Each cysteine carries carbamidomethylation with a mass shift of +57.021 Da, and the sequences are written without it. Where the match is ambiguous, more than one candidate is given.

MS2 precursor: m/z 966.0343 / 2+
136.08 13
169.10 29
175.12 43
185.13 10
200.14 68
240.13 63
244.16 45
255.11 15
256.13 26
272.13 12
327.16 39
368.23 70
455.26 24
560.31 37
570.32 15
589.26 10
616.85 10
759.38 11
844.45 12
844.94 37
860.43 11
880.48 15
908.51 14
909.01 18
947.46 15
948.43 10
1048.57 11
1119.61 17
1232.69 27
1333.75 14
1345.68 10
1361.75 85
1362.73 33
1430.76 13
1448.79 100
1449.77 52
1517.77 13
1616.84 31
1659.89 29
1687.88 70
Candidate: DRPPILTSPAALESPAAKP
Estimated probability: 0.99
Other contenders: none close
Modified residues: none; Monoisotopic mass: 1930.0524 Da; Cleavages seen: 10 of 18; Measured neutral mass: 1930.054 Da; Stretches of unproven order: D1-R2, P3-S8, P9-A10, P15-A16
What each peak is: 169.10 [internal PA] | 185.13 [internal AL] | 200.14 [internal AK] | 240.13 [internal PAA] | 244.16 [y2+] | 255.11 [b2-NH3+] | 256.13 [internal SPA] | 272.13 [b2+] | 327.16 [internal SPAA] | 368.23 [y4-H2O+] | 560.31 [b11++] | 570.32 [y6+] | 616.85 [b12++] | 844.45 [b17++] | 880.48 [b8+] | 908.51 [b18++] | 909.01 [b18++ iso1] | 1048.57 [b10+] | 1119.61 [b11+] | 1232.69 [b12+] | 1361.75 [b13+] | 1430.76 [b14-H2O+] | 1448.79 [b14+] | 1616.84 [b16+] | 1659.89 [a17+] | 1687.88 [b17+]

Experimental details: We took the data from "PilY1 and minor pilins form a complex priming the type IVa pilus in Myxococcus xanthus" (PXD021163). Organism(s): Myxococcus xanthus DK 1622. The sample: strain: DK1622 derivative. Digest: trypsin. Spectrometer: Q Exactive.